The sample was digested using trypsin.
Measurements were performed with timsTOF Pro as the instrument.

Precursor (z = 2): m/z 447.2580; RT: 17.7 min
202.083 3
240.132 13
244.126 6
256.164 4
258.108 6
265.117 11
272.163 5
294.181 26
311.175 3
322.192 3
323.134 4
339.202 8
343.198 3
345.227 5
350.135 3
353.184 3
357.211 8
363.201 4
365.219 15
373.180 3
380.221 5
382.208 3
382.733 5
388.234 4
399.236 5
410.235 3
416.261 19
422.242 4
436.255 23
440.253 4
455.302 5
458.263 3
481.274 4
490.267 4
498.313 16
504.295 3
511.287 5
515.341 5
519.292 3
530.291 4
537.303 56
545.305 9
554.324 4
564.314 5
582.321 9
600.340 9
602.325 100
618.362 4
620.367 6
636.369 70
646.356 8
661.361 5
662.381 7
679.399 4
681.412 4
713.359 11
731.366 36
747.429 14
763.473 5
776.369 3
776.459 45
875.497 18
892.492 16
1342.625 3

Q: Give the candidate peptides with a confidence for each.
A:
1. EKVTAAFK (prob. 0.99)

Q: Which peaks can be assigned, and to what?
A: 240.132 (b2-H2O) | 294.181 (y2) | 339.202 (b3-H2O) | 343.198 (internal VTAA) | 357.211 (b3) | 365.219 (y3) | 382.733 (y7^2) | 436.255 (y4) | 440.253 (b4-H2O) | 458.263 (b4) | 511.287 (b5-H2O) | 519.292 (y5-H2O) | 537.303 (y5) | 582.321 (b6-H2O) | 600.340 (b6) | 618.362 (y6-H2O) | 636.369 (y6) | 747.429 (y7-NH3)

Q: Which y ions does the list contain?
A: y2, y3, y4, y5, y6 and y7.

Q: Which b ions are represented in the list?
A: b3, b4 and b6.

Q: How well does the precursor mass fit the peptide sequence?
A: m/z (calc) = 447.2582; error = -0.4 ppm.

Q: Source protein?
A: Succinate--CoA ligase [ADP-forming] subunit beta (sucC, B8GYZ1), residues 306 to 313.